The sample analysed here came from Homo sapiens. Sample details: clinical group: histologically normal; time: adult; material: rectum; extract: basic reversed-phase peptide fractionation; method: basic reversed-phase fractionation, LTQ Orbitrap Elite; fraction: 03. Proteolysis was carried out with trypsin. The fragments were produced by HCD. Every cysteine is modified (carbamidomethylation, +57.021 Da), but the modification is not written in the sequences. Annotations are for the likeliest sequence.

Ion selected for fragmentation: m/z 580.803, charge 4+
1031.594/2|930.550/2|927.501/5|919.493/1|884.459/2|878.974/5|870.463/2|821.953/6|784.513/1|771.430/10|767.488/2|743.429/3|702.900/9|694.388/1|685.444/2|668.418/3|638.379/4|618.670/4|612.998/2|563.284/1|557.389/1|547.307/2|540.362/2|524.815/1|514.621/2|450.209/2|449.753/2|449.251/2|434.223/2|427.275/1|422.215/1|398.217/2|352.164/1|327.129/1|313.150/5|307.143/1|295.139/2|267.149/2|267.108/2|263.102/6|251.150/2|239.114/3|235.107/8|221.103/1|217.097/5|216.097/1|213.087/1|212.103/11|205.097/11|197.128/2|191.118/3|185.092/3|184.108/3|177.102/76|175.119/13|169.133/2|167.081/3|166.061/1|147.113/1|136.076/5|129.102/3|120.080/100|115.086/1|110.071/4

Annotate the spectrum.
175.119: y1, 557.389: y4, 685.444: y5, 784.513: y6, 524.815: y8^2, 638.379: y10^2, 702.900: y11^2, 771.430: y12^2, 514.621: y12^3, 821.953: y13^2, 878.974: y14^2, 927.501: y15^2, 618.670: y15^3, 205.097: b2, 352.164: b3, 427.275: y3-NH3, 540.362: y4-NH3, 668.418: y5-NH3, 767.488: y6-NH3, 930.550: y7-NH3, 1031.594: y8-NH3, 694.388: y11-NH3^2, 870.463: y14-NH3^2, 177.102: a2, 184.108: internal PN-CO, 185.092: internal DP-CO, 212.103: internal PN, 213.087: internal DP, 216.097: internal NT, 221.103: internal TH-H2O, 235.107: internal FD-CO, 239.114: internal TH, 263.102: internal FD, 267.108: internal HE, 295.139: internal PNT-H2O, 313.150: internal PNT, 327.129: internal DPN, 450.209: internal PNTH, 110.071: immonium H, 120.080: immonium F, 136.076: immonium Y

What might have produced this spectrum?
1) GFFDPNTHENLTYVQLLRR | very strong, 99%

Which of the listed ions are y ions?
y1, y4, y5, y6, y8, y10, y11, y12, y13, y14 and y15.

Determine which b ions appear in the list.
b2 and b3.

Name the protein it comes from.
Epiplakin (EPPK1, P58107), residues 2385 to 2403.

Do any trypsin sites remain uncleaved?
Yes, 1; the enzyme did not cut after R18.